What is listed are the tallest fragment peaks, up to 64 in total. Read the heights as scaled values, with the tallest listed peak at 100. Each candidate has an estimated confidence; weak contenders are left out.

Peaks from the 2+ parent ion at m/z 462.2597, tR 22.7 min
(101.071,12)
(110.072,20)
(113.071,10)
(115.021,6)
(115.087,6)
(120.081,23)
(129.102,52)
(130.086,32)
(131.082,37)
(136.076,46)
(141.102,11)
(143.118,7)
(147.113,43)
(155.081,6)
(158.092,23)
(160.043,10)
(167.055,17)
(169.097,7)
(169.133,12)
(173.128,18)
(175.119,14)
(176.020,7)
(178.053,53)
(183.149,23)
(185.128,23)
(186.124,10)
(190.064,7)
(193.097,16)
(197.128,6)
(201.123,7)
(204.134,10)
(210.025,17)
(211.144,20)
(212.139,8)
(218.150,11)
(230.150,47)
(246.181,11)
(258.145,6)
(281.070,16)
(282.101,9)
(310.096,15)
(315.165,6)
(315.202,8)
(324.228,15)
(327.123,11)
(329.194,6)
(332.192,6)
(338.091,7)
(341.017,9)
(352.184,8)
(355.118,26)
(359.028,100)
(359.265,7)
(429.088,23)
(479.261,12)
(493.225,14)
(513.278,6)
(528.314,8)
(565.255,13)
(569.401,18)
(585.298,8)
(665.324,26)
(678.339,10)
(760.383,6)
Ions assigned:
147.113	y1 +K
246.181	y2 +V
359.265	y3 +L
569.401	y5 +PI
355.118	b2 +C(+57.02)H(+57.02)
565.255	b4 +PI
678.339	b5 +L
129.102	y1-H2O
130.086	y1-NH3
327.123	a2
110.072	Imm-H
Plausible peptides:
#1 C(+57.02)H(+57.02)PILVK | 0.20
#2 (+57.02)-C(+57.02)HPILVK | 0.05

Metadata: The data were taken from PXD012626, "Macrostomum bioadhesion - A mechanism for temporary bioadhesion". Source species: Macrostomum lignano. The sample was digested using trypsin. The fragmentation method was HCD, and the measurements were made on Q Exactive.